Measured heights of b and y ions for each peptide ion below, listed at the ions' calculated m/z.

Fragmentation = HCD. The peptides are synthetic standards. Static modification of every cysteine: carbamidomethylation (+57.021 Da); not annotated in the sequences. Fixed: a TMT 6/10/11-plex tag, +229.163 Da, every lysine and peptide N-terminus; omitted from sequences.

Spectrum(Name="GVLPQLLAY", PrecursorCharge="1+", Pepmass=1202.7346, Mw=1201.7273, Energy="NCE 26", peakList=[(287.19, 1.0, "b1"), (386.26, 17.0, "b2"), (499.34, 100.0, "b3"), (596.40, 3.0, "b4"), (704.40, 32.0, "y6"), (724.46, 29.0, "b5"), (817.48, 9.0, "y7"), (837.54, 63.0, "b6"), (950.62, 92.0, "b7"), (1021.66, 76.0, "b8")])

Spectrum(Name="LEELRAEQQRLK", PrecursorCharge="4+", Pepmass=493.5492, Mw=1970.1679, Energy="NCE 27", peakList=[(376.28, 4.5, "y1"), (435.77, 2.2, "b5^2"), (451.29, 5.6, "y5^2"), (457.62, 100.0, "y9^3"), (472.30, 4.5, "b2"), (494.95, 3.4, "b10^3"), (500.63, 7.9, "y10^3"), (515.81, 1.1, "y6^2"), (532.64, 2.2, "b11^3"), (535.81, 3.4, "b7^2"), (551.33, 4.5, "y7^2"), (599.84, 2.2, "b8^2"), (601.34, 21.4, "b3")])

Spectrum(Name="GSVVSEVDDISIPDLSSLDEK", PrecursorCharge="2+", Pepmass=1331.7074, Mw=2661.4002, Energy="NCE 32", peakList=[(374.22, 12.0, "b2"), (376.28, 37.0, "y1"), (473.29, 24.0, "b3"), (505.32, 68.0, "y2"), (572.36, 40.0, "b4"), (620.35, 16.0, "y3"), (659.39, 12.0, "b5"), (733.43, 10.0, "y4"), (788.44, 30.0, "b6"), (820.46, 11.0, "y5"), (887.50, 21.0, "b7"), (907.49, 16.0, "y6"), (1002.53, 34.0, "b8"), (1020.58, 31.0, "y7"), (1117.56, 57.0, "b9"), (1230.64, 29.0, "b10"), (1232.66, 100.0, "y9"), (1317.67, 20.0, "b11"), (1345.74, 11.0, "y10"), (1430.76, 25.0, "b12"), (1432.77, 16.0, "y11")])

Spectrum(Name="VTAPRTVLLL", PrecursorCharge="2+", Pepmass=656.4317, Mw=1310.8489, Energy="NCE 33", peakList=[(132.10, 3.0, "y1"), (245.19, 17.0, "y2"), (329.24, 48.0, "b1"), (358.27, 2.0, "y3"), (377.74, 16.0, "b5^2"), (428.27, 8.0, "b6^2"), (430.29, 11.0, "b2"), (477.80, 12.0, "b7^2"), (501.32, 17.0, "b3"), (534.34, 39.0, "b8^2"), (590.88, 100.0, "b9^2"), (754.48, 1.0, "b5"), (811.54, 10.0, "y7"), (882.58, 7.0, "y8"), (954.59, 2.0, "b7"), (983.62, 35.0, "y9"), (1067.68, 5.0, "b8"), (1180.76, 1.0, "b9")])

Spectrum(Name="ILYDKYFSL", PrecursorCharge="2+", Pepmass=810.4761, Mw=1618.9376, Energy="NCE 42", peakList=[(219.13, 3.0, "y2"), (343.25, 100.0, "b1"), (456.34, 55.0, "b2"), (546.35, 18.0, "b5^2"), (619.40, 18.0, "b3"), (627.88, 13.0, "b6^2"), (701.41, 5.0, "b7^2"), (734.43, 61.0, "b4"), (744.93, 2.0, "b8^2"), (886.52, 23.0, "y5"), (1001.55, 8.0, "y6"), (1164.61, 11.0, "y7"), (1277.70, 8.0, "y8")])

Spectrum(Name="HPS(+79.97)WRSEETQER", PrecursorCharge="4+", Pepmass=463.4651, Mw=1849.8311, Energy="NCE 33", peakList=[(175.12, 27.0, "y1"), (184.12, 17.0, "b1^2"), (232.64, 1.0, "b2^2"), (304.16, 15.0, "y2"), (316.14, 2.0, "b3^2"), (325.16, 4.0, "b5^3"), (367.23, 100.0, "b1"), (397.18, 5.0, "b7^3"), (432.22, 24.0, "y3"), (440.20, 6.0, "b8^3"), (473.88, 3.0, "b9^3"), (495.54, 46.0, "y11^3"), (517.75, 5.0, "y8^2"), (533.27, 21.0, "y4"), (610.79, 39.0, "y9^2"), (659.79, 43.0, "b8^2"), (662.31, 8.0, "y5"), (774.35, 7.0, "b10^2"), (878.39, 4.0, "y7")])

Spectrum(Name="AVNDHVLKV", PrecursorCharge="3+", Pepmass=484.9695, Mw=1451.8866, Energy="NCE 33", peakList=[(301.21, 4.0, "b1"), (383.71, 100.0, "b5^2"), (400.28, 4.0, "b2"), (412.78, 5.0, "y5^2"), (433.24, 24.0, "b6^2"), (475.34, 42.0, "y2"), (489.78, 5.0, "b7^2"), (514.32, 8.0, "b3"), (588.43, 96.0, "y3"), (629.35, 80.0, "b4"), (687.50, 27.0, "y4"), (766.40, 9.0, "b5")])

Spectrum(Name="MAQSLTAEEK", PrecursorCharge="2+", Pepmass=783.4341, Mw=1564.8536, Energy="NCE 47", peakList=[(361.21, 100.0, "b1"), (376.28, 30.0, "y1"), (432.25, 57.0, "b2"), (505.32, 17.0, "y2"), (560.31, 60.0, "b3"), (634.36, 10.0, "y3"), (647.34, 39.0, "b4"), (705.40, 10.0, "y4"), (760.42, 13.0, "b5"), (806.45, 7.0, "y5"), (861.47, 8.0, "b6"), (919.53, 2.0, "y6"), (932.51, 2.0, "b7"), (1006.56, 3.0, "y7")])

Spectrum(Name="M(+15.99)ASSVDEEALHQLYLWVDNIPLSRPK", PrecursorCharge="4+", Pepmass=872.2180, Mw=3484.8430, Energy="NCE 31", peakList=[(463.80, 11.1, "y6^2"), (577.37, 33.3, "y8^2"), (684.41, 22.2, "y10^2"), (708.34, 33.3, "b11^2"), (736.75, 44.4, "y16^3"), (772.37, 66.7, "b12^2"), (777.45, 55.6, "y11^2"), (828.91, 44.4, "b13^2"), (834.00, 44.4, "y12^2"), (836.40, 11.1, "b6"), (884.16, 11.1, "y20^3"), (910.44, 33.3, "b14^2"), (915.53, 100.0, "y13^2"), (926.60, 33.3, "y6"), (966.98, 33.3, "b15^2"), (972.07, 77.8, "y14^2"), (1036.10, 66.7, "y15^2"), (1104.63, 33.3, "y16^2"), (1165.52, 22.2, "b9"), (1167.07, 11.1, "b18^2"), (1278.61, 44.4, "b10")])

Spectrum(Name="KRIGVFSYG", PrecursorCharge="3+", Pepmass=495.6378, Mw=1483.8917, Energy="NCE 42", peakList=[(239.10, 70.2, "y2"), (294.22, 3.0, "b1^2"), (372.27, 28.4, "b2^2"), (428.81, 7.5, "b3^2"), (457.32, 64.2, "b4^2"), (506.86, 100.0, "b5^2"), (580.39, 77.6, "b6^2"), (587.43, 6.0, "b1"), (623.91, 43.3, "b7^2")])

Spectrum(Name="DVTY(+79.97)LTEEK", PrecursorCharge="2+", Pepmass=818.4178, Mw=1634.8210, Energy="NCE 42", peakList=[(345.20, 100.0, "b1"), (376.28, 45.0, "y1"), (444.27, 31.0, "b2"), (505.32, 22.0, "y2"), (545.31, 28.0, "b3"), (634.36, 11.0, "y3"), (735.41, 13.0, "y4"), (788.34, 11.0, "b4"), (848.49, 6.0, "y5"), (901.43, 6.0, "b5"), (1002.47, 1.0, "b6"), (1091.52, 2.0, "y6"), (1131.52, 1.0, "b7"), (1260.56, 2.0, "b8"), (1291.64, 2.0, "y8")])

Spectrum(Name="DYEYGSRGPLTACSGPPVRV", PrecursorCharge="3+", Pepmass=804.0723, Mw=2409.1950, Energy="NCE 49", peakList=[(274.19, 12.0, "y2"), (345.20, 100.0, "b1"), (436.23, 2.0, "y8^2"), (470.31, 5.0, "y4"), (508.26, 38.0, "b2"), (550.76, 7.0, "b7^2"), (567.36, 9.0, "y5"), (579.27, 6.0, "b8^2"), (624.38, 7.0, "y6"), (627.80, 2.0, "b9^2"), (637.30, 74.0, "b3"), (684.34, 10.0, "b10^2"), (711.41, 5.0, "y7"), (734.87, 10.0, "b11^2"), (770.39, 6.0, "b12^2"), (800.37, 17.0, "b4"), (850.40, 2.0, "b13^2"), (857.39, 15.0, "b5"), (871.45, 5.0, "y8"), (893.92, 1.0, "b14^2"), (922.43, 2.0, "b15^2"), (942.48, 4.0, "y9"), (1043.53, 4.0, "y10"), (1156.61, 3.0, "y11"), (1310.69, 3.0, "y13")])

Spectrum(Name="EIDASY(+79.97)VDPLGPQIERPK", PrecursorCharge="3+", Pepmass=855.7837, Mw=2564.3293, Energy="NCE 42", peakList=[(315.22, 10.0, "y3^2"), (359.21, 79.0, "b1"), (376.28, 16.0, "y1"), (379.74, 2.0, "y4^2"), (436.28, 4.0, "y5^2"), (472.30, 28.0, "b2"), (473.33, 62.0, "y2"), (500.31, 1.0, "y6^2"), (548.84, 19.0, "y7^2"), (577.35, 41.0, "y8^2"), (587.32, 92.0, "b3"), (629.43, 12.0, "y3"), (633.89, 14.0, "y9^2"), (658.36, 34.0, "b4"), (682.42, 100.0, "y10^2"), (739.93, 1.0, "y11^2"), (745.39, 32.0, "b5"), (758.47, 5.0, "y4"), (789.46, 1.0, "y12^2"), (871.56, 5.0, "y5"), (988.42, 10.0, "b6"), (999.61, 4.0, "y6"), (1087.49, 4.0, "b7"), (1096.67, 13.0, "y7"), (1153.69, 28.0, "y8"), (1202.52, 26.0, "b8"), (1266.77, 7.0, "y9"), (1363.83, 25.0, "y10"), (1478.85, 3.0, "y11")])